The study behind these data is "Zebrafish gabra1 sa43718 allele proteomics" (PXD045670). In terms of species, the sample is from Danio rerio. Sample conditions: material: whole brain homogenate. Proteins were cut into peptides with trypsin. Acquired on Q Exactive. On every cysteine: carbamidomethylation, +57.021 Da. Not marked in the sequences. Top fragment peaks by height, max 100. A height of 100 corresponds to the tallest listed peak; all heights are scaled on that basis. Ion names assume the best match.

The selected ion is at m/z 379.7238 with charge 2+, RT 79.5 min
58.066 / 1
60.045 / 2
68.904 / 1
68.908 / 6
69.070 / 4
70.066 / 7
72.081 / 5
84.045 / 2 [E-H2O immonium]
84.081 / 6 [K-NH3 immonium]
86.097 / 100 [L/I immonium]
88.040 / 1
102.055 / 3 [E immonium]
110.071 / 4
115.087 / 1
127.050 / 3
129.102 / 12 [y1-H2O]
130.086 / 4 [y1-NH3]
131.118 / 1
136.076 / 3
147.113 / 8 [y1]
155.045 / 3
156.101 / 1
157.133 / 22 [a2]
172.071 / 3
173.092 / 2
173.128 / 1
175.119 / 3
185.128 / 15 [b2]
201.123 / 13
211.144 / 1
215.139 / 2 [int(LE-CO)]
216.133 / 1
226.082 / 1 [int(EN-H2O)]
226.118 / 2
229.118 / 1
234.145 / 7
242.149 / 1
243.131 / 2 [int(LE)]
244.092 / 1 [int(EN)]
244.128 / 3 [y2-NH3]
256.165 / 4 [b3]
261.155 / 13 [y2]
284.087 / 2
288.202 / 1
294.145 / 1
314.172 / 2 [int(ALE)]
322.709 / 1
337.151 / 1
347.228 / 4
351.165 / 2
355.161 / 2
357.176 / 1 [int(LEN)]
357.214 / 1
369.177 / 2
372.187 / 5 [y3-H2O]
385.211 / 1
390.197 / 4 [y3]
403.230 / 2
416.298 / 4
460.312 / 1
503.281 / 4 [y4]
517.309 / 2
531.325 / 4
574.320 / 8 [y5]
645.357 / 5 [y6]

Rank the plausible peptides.
IAALENK, probability 99%